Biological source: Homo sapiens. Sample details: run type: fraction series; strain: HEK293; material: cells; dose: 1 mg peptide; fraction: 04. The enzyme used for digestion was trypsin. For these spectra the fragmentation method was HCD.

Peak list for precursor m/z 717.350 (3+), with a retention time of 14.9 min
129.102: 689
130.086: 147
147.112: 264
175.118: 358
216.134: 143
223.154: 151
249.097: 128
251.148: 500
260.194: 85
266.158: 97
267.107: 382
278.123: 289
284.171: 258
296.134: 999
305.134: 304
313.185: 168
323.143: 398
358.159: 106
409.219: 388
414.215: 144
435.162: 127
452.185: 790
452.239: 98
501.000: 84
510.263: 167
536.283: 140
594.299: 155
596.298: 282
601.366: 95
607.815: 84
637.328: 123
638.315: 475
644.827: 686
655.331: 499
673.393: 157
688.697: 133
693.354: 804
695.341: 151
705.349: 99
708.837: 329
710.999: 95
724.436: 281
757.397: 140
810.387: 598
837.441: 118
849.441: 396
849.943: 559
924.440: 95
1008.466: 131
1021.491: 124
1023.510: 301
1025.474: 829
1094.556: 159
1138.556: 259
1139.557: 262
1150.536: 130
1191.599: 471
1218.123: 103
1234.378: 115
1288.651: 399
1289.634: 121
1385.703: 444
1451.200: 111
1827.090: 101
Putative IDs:
* GQHEPSKPPPAGETVTGGFGAK as its M+1 isotope [0.90]
Share of listed intensity explained: 47% | Bonds covered: 13 of 21 | Protein: Coiled-coil domain-containing protein 86 (CCDC86, Q9H6F5) | Location: 191-212 | Observed mass: 2149.028 Da (M+1 peak) | Order not shown by the fragments: G1-Q2, P5-S6, G12-E13, T14-V15, G17-A21
Assigned peaks:
693.354 → y15++
452.185 → b4
129.102 → y1-H2O
644.827 → y14++
849.943 → y18++ M+1
655.331 → y20+++
1191.599 → y13
1385.703 → y15
1288.651 → y14
323.143 → b3
849.441 → y18++
305.134 → b3-H2O
1023.510 → y11
596.298 → y13++
147.112 → y1
313.185 → PSK internal
1094.556 → y12
130.086 → y1-NH3
536.283 → y6
757.397 → y16++
435.162 → b4-NH3
637.328 → y7
837.441 → y9